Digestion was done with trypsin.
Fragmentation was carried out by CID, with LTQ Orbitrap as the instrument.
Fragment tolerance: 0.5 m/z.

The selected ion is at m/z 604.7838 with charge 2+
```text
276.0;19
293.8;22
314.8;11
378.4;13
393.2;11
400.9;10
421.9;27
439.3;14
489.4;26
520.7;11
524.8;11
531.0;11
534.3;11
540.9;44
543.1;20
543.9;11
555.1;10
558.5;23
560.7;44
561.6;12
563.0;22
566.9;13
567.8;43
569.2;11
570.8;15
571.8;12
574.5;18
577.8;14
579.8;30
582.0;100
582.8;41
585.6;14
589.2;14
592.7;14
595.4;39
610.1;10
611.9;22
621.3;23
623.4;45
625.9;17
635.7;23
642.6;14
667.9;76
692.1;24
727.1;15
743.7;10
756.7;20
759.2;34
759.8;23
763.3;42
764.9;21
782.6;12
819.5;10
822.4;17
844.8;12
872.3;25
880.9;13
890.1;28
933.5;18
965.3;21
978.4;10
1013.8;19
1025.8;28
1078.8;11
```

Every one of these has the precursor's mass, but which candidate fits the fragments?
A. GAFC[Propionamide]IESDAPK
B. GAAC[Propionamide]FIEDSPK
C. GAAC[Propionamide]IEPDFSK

A, sequence GAFC[Propionamide]IESDAPK. b and y ions with a match: 8 for A, 3 for B and 1 for C.

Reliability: 0.98
Explained peaks: y9++ (540.9), parent-H2O++ (595.4), y7 (759.2), b6 (692.1), b5 (563.0), b9 (965.3), b3 (276.0)